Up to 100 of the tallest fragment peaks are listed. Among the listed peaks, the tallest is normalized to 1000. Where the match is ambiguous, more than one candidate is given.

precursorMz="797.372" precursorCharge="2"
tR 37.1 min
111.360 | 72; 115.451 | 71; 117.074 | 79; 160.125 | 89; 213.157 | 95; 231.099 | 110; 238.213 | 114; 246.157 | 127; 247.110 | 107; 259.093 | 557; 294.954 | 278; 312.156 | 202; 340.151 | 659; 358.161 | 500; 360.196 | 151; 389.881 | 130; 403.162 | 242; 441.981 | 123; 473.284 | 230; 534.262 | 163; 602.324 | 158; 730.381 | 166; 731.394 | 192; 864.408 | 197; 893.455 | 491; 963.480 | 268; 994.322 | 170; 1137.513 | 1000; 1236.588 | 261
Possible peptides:
* EEVVDEYQELNAR	99%
Theoretical neutral mass: 1592.7318 Da
Measured neutral mass: 1592.729 Da
Residues the ladder does not order: D5-E6, A12-R13
Fragment assignments:
a2: 231.099
y2: 246.157
b2: 259.093
b3-H2O: 340.151
b3: 358.161
y3: 360.196
y4: 473.284
y5: 602.324
y6: 730.381
y7: 893.455
y9: 1137.513
y10: 1236.588

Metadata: Sample species: Homo sapiens. Spectra were acquired by HCD fragmentation.